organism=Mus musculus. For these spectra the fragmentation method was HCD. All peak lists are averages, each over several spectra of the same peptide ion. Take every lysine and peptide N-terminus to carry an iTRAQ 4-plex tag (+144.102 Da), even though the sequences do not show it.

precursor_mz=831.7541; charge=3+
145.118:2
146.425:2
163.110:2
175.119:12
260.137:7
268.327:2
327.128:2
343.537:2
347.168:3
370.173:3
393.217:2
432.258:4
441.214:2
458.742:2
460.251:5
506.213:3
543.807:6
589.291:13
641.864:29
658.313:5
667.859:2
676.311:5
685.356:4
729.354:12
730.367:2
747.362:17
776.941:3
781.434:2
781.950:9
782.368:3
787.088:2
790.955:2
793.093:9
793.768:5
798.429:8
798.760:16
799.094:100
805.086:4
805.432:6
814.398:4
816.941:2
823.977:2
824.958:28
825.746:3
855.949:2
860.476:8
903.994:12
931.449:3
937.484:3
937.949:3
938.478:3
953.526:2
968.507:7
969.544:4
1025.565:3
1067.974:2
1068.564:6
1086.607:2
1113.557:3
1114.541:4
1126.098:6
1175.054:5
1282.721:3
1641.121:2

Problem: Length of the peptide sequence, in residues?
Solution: Number of residues: 20.

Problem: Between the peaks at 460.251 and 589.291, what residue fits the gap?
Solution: The interval measures 129.040 and matches glutamate (E), residue mass 129.043.

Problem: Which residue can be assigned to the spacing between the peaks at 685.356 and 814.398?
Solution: The residue mass of glutamate (E) is 129.043, which matches the gap of 129.042.

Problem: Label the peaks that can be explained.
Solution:
  175.12 y1
  685.36 y6
  814.40 y7
  1086.61 y8
  543.81 y8++
  1282.72 y10
  641.86 y10++
  260.14 b1
  347.17 b2
  460.25 b3
  589.29 b4
  676.31 b5
  747.36 b6
  931.45 b8
  370.17 y3-NH3
  441.21 y4-NH3
  824.96 y14-H3PO4++
  860.48 y15-H3PO4++
  903.99 y16-H3PO4++
  968.51 y17-H3PO4++
  658.31 b5-H2O
  729.35 b6-H2O
  1113.56 b10-H3PO4
  855.95 b14-H3PO4++
  969.54 b16-H3PO4++
  432.26 a3
  799.09 precursor-H3PO4+++
  825.75 precursor-H2O+++
  730.37 b6-H2O isotope
  1114.54 b10-H3PO4 isotope

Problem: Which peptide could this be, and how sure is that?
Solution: DSLESAPSLS[Phospho]PVKELNAPDR (0.90) or DSLESAPS[Phospho]LSPVKELNAPDR (0.05)

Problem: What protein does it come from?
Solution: Centrosome-associated protein 350 (Cep350, E9Q309), residues 2212 to 2231.

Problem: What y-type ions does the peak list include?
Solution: y1, y6, y7, y8 and y10.